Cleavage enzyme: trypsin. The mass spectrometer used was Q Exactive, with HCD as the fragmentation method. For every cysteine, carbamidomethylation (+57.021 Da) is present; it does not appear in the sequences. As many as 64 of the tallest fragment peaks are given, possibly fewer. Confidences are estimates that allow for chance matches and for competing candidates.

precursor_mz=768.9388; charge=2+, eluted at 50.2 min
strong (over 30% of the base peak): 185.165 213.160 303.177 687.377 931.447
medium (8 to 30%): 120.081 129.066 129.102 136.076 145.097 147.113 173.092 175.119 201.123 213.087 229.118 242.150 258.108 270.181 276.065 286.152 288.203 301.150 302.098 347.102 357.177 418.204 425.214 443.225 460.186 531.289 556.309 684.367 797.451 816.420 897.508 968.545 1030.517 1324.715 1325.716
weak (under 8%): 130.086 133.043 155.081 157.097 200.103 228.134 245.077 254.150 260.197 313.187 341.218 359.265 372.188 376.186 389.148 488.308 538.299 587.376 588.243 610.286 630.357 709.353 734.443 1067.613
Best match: IVGAEVAYFVEVLK - 0.99
Mods: none
Elemental formula: C74H117N15O20
Precursor mass error: +2.0 ppm
Share of listed intensity explained: 37%
Measured neutral mass: 1535.863 Da
Residues the ladder does not order: I1-V2
Explained peaks:
  147.113 y1
  260.197 y2
  359.265 y3
  488.308 y4
  587.376 y5
  734.443 y6
  897.508 y7
  968.545 y8
  1067.613 y9
  1324.715 y12
  213.160 b2
  270.181 b3
  341.218 b4
  129.102 y1-H2O
  130.086 y1-NH3
  185.165 a2
  228.134 internal-VGA
  258.108 internal-GAE
  357.177 internal-VGAE
  376.186 internal-FVE
  120.081 imm(F)
  136.076 imm(Y)
  1325.716 y12+i